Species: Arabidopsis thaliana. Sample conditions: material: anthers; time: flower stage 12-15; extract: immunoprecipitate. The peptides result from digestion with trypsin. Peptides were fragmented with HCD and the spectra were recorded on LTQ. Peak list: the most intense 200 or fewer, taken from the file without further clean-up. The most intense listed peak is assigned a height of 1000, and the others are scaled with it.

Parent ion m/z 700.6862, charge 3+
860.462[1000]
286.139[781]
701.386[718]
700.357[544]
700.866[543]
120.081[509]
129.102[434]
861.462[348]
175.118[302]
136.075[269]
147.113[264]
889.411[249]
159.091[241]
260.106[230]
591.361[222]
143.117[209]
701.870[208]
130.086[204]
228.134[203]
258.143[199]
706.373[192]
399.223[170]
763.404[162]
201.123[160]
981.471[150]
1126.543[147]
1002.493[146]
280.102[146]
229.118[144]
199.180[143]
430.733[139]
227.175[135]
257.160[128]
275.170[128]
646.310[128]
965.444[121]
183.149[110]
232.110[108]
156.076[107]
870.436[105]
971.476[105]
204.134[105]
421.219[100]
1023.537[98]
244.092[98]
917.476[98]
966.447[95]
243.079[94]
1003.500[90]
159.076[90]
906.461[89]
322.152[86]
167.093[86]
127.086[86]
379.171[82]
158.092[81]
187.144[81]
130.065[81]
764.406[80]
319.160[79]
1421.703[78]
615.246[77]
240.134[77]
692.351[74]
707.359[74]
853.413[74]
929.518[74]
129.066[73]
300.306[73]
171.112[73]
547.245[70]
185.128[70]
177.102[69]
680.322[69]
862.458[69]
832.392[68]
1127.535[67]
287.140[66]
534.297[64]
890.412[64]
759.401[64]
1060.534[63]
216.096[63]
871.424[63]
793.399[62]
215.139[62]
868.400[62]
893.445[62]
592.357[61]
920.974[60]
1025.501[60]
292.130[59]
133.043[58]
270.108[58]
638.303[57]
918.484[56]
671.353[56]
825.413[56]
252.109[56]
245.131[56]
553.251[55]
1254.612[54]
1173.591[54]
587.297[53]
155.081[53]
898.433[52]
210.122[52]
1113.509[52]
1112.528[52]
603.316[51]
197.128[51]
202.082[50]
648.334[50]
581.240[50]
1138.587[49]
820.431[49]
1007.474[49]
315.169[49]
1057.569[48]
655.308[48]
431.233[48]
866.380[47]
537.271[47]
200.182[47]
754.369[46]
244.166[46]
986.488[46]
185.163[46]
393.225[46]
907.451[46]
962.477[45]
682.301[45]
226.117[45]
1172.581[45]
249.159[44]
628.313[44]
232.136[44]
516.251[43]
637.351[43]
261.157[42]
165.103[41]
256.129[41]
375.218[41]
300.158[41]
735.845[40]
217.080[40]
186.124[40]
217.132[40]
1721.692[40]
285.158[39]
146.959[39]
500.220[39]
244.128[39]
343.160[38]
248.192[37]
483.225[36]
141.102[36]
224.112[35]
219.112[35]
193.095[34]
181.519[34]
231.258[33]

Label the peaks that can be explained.
175.118,y1 +R
591.361,y5
706.373,y6 +D
763.404,y7 +G
860.462,y8 +P
430.733,y8(2+)
920.974,y16(2+)
260.106,b2 +VC(+57.02)
581.240,b5 +PSH
680.322,b6 +V
793.399,b7 +L
965.444,b8 +D(+57.02)
483.225,b8(2+)
1112.528,b9 +F
158.092,y1-NH3
257.160,y2-NH3
971.476,y9-NH3
232.110,a2
553.251,a5
244.092,GDA internal
270.108,PGD internal
322.152,PSH internal
421.219,PSHV internal
120.081,imm. F
133.043,imm. C(cam)
431.233,y8(2+) M+1
764.406,y7 M+1
861.462,y8 M+1
862.458,y8 M+2
966.447,b8 M+1

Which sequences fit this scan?
VC(+57.02)PSHVLD(+57.02)FQPGDAFVVR
P(correct): 0.90